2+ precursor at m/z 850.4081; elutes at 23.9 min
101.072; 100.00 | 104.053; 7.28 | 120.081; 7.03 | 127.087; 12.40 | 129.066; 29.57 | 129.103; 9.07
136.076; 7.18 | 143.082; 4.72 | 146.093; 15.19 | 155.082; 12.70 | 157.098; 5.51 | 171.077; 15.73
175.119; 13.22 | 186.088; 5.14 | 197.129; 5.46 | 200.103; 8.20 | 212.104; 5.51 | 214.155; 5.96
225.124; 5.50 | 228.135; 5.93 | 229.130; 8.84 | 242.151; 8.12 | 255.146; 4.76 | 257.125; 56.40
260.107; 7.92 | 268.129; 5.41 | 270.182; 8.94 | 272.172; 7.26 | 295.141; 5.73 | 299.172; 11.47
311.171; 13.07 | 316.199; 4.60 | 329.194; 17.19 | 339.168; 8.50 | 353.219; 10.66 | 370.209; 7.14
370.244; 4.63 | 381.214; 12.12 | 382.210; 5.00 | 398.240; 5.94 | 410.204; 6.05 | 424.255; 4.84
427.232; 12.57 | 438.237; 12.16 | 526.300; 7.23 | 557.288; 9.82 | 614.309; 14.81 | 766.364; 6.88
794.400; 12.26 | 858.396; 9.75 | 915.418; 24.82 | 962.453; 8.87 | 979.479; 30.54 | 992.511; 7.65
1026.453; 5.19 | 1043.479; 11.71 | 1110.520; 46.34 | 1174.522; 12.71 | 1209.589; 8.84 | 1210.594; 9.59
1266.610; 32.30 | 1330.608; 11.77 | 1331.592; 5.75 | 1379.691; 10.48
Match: GAQLGVMQGPM(ox)GPMGPR (low, 50%); GAQLGVMQGP(ox)MGPMGPR (low, 45%)
Source protein: Collagen alpha-1(II) chain (COL2A1, P02458)
Taxon: Homo sapiens
Annotation under the best match: 101.072 a(2) | 257.125 b(3) | 1110.520 y(11)-CH4SO | 1266.610 y(13)-CH4SO | 979.479 y(10)-CH4SO | 129.066 b(2) | 915.418 y(9) | 329.194 y(3) | 614.309 y(6) | 175.119 y(1) | 1174.522 y(11) | 155.082 internal-GP | 427.232 b(5) | 127.087 internal-GP-CO | 794.400 y(8)-CH4SO | 1330.608 y(13) | 1043.479 y(10) | 299.172 internal-QLG | 1379.691 y(14)-CH4SO | 557.288 y(5) | 858.396 y(8) | 1210.594 y(12)-CH4SO isotope | 129.103 internal-GV-CO | 270.182 internal-LGV | 229.130 a(3) | 1209.589 y(12)-CH4SO | 200.103 internal-AQ | 242.151 internal-QL | 260.107 internal-MQ | 104.053 M immonium | 272.172 y(2) | 526.300 b(6) | 370.209 b(4) | 410.204 b(5)-NH3 | 214.155 internal-QL-CO | 398.240 internal-QLGV | 157.098 internal-GV | 1026.453 y(10)-NH3 | 186.088 internal-QG | 255.146 y(2)-NH3

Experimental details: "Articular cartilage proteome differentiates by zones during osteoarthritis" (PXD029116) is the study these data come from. Species: Homo sapiens. Digestion protease: trypsin. For these measurements the instrument was Q Exactive.